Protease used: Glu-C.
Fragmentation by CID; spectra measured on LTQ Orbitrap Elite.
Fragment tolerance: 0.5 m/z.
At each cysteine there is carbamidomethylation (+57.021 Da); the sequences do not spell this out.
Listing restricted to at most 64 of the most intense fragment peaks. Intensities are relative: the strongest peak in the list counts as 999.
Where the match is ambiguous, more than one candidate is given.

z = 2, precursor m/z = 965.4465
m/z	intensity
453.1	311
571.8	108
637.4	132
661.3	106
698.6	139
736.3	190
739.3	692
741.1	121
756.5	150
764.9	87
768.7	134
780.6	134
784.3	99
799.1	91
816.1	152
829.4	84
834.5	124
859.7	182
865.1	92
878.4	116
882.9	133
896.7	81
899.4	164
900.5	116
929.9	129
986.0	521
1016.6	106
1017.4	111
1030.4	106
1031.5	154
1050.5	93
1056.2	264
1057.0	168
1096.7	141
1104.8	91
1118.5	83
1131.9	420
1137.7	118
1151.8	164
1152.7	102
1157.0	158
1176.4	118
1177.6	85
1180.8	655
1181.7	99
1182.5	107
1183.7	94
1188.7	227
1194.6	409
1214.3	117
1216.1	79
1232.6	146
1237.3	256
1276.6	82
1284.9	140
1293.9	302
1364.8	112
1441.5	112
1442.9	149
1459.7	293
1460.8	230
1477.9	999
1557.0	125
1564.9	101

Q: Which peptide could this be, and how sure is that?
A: NASTNGTTSFNVVAISSME (0.99)

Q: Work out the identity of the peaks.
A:
- y4, 453.1
- y6, 637.4
- y7, 736.3
- y10, 1096.7
- y11, 1183.7
- y12, 1284.9
- y14, 1442.9
- y15, 1557.0
- b9, 834.5
- b12, 1194.6
- b13, 1293.9
- b14, 1364.8
- b15, 1477.9
- b16, 1564.9